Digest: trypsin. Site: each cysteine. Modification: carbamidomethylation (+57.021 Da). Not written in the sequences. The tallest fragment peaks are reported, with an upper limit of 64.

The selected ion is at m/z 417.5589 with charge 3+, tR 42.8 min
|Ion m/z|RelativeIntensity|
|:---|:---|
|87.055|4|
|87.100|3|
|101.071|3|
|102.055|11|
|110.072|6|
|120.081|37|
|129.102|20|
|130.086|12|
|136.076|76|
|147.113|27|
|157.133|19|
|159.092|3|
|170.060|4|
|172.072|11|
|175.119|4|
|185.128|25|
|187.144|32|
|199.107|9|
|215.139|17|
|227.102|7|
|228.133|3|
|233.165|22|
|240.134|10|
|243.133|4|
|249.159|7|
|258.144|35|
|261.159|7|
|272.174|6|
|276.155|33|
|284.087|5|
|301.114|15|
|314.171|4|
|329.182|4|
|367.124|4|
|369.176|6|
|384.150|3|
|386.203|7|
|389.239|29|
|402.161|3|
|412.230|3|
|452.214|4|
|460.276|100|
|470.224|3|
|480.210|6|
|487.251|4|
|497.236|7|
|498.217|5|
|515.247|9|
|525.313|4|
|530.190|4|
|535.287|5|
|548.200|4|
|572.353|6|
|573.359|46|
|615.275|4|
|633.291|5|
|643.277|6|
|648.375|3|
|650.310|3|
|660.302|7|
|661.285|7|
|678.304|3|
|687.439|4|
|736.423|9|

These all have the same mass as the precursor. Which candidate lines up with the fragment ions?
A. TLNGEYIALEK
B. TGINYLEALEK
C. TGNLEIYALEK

Option: A; peptide: TLNGEYIALEK.

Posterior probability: 0.99
Peak assignments: {"147.113": "y1+ +K", "276.155": "y2+ +E", "389.239": "y3+ +L", "460.276": "y4+ +A", "573.359": "y5+ +I", "736.423": "y6+ +Y", "215.139": "b2+ +TL", "329.182": "b3+ +N", "386.203": "b4+ +G", "515.247": "b5+ +E", "678.304": "b6+ +Y", "129.102": "y1-H2O+", "130.086": "y1-NH3+", "258.144": "y2-H2O+", "369.176": "b4-NH3+", "497.236": "b5-H2O+", "498.217": "b5-NH3+", "660.302": "b6-H2O+", "661.285": "b6-NH3+", "187.144": "a2+", "487.251": "a5+", "650.310": "a6+", "157.133": "internal IA-CO", "172.072": "internal NG", "185.128": "internal IA", "228.133": "internal LN", "243.133": "internal LE", "301.114": "internal NGE", "314.171": "internal ALE", "87.055": "N immonium", "102.055": "E immonium", "136.076": "Y immonium"}